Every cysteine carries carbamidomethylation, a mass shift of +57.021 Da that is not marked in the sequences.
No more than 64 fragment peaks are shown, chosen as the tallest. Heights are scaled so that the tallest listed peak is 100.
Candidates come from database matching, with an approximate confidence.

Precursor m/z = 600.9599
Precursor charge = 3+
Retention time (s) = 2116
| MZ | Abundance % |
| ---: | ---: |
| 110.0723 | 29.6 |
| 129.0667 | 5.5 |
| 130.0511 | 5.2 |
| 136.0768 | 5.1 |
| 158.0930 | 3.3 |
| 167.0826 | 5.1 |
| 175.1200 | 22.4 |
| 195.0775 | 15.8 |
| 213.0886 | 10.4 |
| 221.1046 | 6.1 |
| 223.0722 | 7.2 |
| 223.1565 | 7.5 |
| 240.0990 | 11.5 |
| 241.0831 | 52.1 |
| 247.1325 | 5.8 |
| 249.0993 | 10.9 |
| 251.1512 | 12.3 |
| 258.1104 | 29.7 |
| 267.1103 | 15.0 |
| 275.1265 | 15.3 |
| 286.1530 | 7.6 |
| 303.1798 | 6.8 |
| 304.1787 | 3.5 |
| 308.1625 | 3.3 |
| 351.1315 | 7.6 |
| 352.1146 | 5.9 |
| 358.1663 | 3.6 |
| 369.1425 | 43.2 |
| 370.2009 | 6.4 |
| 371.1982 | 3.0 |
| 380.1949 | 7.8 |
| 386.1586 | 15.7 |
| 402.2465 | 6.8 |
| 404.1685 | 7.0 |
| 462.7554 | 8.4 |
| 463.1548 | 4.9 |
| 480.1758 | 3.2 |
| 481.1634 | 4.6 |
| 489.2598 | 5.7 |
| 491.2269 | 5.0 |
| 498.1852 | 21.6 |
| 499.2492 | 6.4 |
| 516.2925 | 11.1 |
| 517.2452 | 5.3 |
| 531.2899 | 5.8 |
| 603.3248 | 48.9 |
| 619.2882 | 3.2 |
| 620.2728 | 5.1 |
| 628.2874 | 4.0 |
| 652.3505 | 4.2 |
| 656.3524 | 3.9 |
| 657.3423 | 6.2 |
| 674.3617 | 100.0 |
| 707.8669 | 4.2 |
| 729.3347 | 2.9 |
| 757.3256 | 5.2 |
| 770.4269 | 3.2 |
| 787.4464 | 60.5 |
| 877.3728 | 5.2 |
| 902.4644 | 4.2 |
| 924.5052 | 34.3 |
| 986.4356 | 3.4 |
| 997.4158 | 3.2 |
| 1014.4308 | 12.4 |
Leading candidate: [-17.0265]-QEQEIEHHLASNVQR 0.99
Mods: cyclisation to pyroglutamate on the N-terminus | Share of listed intensity explained: 85% | Bonds covered: 12 of 14 | Protein match: Coiled-coil domain-containing protein 50 (CCDC50, Q8IVM0) | Organism: Homo sapiens | Residues the ladder does not order: Q1-E2, I5-E6
Annotated peaks:
ion	m/z
y6	674.3617
y7	787.4464
b2	241.0831
y5	603.3248
b3	369.1425
y8	924.5052
internal EQ	258.1104
H immonium	110.0723
y1	175.1200
b4	498.1852
internal EHH-H2O	386.1586
internal HH	275.1265
internal EH	267.1103
b8	1014.4308
internal HL	251.1512
internal EQ-H2O	240.0990
y4	516.2925
internal EH-H2O	249.0993
a2	213.0886
y8^2+	462.7554
internal IEH	380.1949
b3-H2O	351.1315
y2-NH3	286.1530
internal HL-CO	223.1565
b2-H2O	223.0722
internal EHH	404.1685
y3	402.2465
y2	303.1798
b3-NH3	352.1146
y9^2+	531.2899
internal HH-CO	247.1325
b7	877.3728
b4-NH3	481.1634
y12-H2O^2+	707.8669
y11^2+	652.3505
y6-H2O	656.3524
a8	986.4356
y1-NH3	158.0930
b8-NH3	997.4158
b4-H2O	480.1758
y7-NH3	770.4269

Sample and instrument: Organism of origin: Homo sapiens. How were the ions fragmented? By HCD.